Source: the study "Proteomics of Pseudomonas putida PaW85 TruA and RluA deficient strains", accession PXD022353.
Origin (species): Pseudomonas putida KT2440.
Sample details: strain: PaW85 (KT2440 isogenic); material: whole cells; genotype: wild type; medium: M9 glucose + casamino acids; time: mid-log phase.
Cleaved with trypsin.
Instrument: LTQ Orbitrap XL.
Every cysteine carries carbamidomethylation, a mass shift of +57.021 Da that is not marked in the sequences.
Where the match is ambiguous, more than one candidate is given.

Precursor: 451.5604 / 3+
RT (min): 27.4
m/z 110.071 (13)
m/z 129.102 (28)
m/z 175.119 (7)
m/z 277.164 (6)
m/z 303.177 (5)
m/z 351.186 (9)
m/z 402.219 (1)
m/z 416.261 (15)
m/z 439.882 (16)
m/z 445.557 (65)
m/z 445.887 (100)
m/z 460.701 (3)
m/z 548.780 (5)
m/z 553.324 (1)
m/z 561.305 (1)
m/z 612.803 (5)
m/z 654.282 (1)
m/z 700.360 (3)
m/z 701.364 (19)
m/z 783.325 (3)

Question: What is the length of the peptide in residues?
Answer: The peptide is 10 residues long.

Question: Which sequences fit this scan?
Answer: QQEREEHLQR
Estimated confidence: 0.99
Alternatives: none

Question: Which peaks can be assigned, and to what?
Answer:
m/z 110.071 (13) [imm. H]
m/z 129.102 (28) [none]
m/z 175.119 (7) [y1]
m/z 277.164 (6) [y4++]
m/z 303.177 (5) [y2]
m/z 351.186 (9) [none]
m/z 402.219 (1) [none]
m/z 416.261 (15) [y3]
m/z 439.882 (16) [none]
m/z 445.557 (65) [precursor-H2O+++]
m/z 445.887 (100) [precursor-NH3+++]
m/z 460.701 (3) [b7-NH3++]
m/z 548.780 (5) [y8++]
m/z 553.324 (1) [y4]
m/z 561.305 (1) [none]
m/z 612.803 (5) [y9++]
m/z 654.282 (1) [b5-NH3]
m/z 700.360 (3) [none]
m/z 701.364 (19) [none]
m/z 783.325 (3) [b6-NH3]

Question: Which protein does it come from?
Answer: Type IV piliation protein (ycgB, Q88QU1), residues 199 to 208.

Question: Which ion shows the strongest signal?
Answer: m/z 445.887 is labelled precursor-NH3+++, which refers to the whole peptide after loss of ammonia.

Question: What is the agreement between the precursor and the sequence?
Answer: The calculated value is m/z 451.5604, and the resulting error is +0.1 ppm.